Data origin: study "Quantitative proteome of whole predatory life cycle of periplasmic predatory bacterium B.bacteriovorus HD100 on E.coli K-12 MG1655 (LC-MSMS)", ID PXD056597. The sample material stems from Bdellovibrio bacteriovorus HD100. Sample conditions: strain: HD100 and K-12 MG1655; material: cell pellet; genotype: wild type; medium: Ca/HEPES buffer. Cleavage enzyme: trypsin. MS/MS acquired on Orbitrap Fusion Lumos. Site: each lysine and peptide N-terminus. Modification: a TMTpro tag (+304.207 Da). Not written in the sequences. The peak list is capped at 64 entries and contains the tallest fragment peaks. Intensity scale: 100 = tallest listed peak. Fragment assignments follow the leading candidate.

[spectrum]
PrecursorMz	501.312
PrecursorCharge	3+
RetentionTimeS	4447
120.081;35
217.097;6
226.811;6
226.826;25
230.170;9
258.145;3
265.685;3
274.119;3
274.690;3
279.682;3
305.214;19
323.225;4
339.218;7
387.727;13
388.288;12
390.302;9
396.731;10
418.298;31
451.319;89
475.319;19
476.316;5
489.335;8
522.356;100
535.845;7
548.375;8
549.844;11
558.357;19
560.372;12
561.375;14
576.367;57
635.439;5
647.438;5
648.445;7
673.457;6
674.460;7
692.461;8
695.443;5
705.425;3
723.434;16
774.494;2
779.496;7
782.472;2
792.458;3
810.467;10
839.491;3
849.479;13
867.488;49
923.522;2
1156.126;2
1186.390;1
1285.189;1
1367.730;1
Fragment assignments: 522.356 y2; 451.319 y1; 576.367 b3; 867.488 b6; 120.081 immonium F; 418.298 b1; 475.319 b2; 558.357 b3-H2O; 305.214 cleaved tag; 723.434 b4; 849.479 b6-H2O; 810.467 b5; 390.302 a1; 692.461 y4; 548.375 a3; 779.496 y5; 635.439 y3; 695.443 a4; 705.425 b4-H2O; 792.458 b5-H2O; 258.145 int(SGL); 839.491 a6; 782.472 a5
ID: LGTFSGLAK
Conf.: near certain, 99%
Modifications: only the fixed ones; Formula: C57[13C]14H118N12[15N]4O18; Calculated mass: 1500.9161 Da; Explained intensity: 73%; Bond coverage: 8 of 8; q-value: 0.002; From protein: Uncharacterized protein (Bd2302, Q6MKT1); Location: 270-278; Protein's organism: Bdellovibrio bacteriovorus; Residues the ladder does not order: none